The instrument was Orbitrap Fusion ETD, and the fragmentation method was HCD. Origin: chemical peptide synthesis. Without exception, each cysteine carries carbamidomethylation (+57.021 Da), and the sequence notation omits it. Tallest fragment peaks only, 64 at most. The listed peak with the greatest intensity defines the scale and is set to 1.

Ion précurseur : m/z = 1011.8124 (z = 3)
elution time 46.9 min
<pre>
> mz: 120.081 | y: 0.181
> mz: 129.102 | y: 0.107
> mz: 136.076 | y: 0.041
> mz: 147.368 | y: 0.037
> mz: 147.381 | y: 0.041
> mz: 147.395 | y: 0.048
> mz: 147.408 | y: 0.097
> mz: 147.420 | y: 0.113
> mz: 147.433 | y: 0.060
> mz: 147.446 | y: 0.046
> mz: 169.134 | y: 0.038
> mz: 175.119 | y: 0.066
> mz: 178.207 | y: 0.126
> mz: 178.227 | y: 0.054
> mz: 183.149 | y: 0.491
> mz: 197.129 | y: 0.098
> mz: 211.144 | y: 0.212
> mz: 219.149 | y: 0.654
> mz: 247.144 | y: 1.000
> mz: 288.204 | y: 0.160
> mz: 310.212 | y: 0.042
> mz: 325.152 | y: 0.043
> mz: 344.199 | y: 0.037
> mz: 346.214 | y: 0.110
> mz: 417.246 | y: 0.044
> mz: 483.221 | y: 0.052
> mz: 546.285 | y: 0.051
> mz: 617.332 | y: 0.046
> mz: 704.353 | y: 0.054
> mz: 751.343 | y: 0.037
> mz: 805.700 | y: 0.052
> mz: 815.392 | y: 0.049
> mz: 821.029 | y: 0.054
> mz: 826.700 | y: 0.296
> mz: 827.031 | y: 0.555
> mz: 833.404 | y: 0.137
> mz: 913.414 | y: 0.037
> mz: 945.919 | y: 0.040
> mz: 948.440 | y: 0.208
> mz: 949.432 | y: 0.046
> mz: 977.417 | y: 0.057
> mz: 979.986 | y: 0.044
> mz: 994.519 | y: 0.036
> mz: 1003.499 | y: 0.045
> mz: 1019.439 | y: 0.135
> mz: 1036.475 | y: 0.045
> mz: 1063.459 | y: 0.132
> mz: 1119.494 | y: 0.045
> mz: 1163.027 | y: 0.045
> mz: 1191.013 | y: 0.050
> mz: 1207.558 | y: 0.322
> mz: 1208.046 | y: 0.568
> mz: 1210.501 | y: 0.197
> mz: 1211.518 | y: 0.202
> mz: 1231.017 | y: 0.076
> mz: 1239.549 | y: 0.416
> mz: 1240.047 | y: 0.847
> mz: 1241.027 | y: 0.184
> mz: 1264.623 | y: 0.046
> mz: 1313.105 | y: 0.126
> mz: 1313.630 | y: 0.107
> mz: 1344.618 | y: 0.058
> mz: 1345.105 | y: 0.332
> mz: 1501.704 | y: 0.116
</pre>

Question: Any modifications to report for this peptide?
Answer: Yes, record oxidation on M11.

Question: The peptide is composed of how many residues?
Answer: Residue count: 26.

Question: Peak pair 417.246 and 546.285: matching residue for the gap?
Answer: Measured gap 129.039 versus residue mass 129.043: a match to glutamate (E).

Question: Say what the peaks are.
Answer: {"120.081": "imm F", "136.076": "imm Y", "175.119": "y1", "219.149": "a2", "247.144": "b2", "288.204": "y2", "310.212": "int. VPL", "344.199": "int. FVP", "346.214": "b3", "417.246": "y3", "546.285": "y4", "617.332": "y5", "704.353": "y6", "751.343": "y12++", "815.392": "y7-H2O", "833.404": "y7", "948.440": "y8", "949.432": "y8 M+1", "1063.459": "y9", "1191.013": "y20++", "1207.558": "y21-CH4SO++", "1208.046": "y21-CH4SO++ M+1", "1210.501": "y10", "1211.518": "y10 M+1", "1231.017": "y21-NH3++", "1239.549": "y21++", "1240.047": "y21++ M+1", "1344.618": "y23++", "1501.704": "y12"}

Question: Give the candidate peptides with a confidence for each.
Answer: VFVPLPGSTVM[Oxidation]LCDYKFDDESAEEIR
Confidence in the match: 0.99

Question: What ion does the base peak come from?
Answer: Ion b2 is the peak at m/z 247.144: the first 2 residues (VF), charge 1+.

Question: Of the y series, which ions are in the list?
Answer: y1, y2, y3, y4, y5, y6, y7, y8, y9, y10, y12, y20, y21 and y23.

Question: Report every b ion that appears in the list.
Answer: b2 and b3.